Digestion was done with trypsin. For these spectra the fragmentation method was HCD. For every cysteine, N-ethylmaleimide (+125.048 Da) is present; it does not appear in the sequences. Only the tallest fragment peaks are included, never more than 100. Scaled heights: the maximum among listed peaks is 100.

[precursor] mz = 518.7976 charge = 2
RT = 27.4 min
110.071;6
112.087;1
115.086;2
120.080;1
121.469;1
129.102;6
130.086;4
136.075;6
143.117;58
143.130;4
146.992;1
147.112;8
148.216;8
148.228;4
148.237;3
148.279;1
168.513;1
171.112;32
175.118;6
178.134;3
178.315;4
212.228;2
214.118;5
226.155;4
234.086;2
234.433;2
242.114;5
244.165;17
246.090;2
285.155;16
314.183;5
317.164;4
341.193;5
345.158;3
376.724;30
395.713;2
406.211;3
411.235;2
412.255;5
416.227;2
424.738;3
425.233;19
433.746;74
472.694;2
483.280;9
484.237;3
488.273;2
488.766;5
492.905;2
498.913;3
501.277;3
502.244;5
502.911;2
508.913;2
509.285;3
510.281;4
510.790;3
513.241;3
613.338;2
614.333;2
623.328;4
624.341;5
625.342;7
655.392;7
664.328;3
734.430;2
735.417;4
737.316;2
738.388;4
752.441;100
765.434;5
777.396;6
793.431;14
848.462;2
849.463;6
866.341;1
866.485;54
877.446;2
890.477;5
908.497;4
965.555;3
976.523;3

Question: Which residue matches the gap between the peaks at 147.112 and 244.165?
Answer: Observed 97.053, residue mass 97.053, matched to proline (P).

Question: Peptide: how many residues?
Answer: Length: 10 residues.

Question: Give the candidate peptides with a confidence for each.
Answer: AVNPSRPAPK
Match probability: 99%

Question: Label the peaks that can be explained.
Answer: 112.087 (imm(R-NH3)), 129.102 (y1-H2O), 130.086 (y1-NH3), 143.117 (a2), 147.112 (y1), 171.112 (b2), 214.118 (internal-VN), 226.155 (y2-H2O), 244.165 (y2), 285.155 (b3), 341.193 (internal-PSR), 376.724 (y7 2+), 412.255 (y4), 424.738 (y8-H2O 2+), 425.233 (y8-NH3 2+), 433.746 (y8 2+), 483.280 (y9 2+), 509.285 (internal-PSRPA), 510.281 (prec-NH3 2+), 625.342 (b6), 655.392 (y6), 734.430 (y7-H2O), 735.417 (y7-NH3), 752.441 (y7), 765.434 (a8), 793.431 (b8), 849.463 (y8-NH3), 866.485 (y8), 890.477 (b9), 965.555 (y9)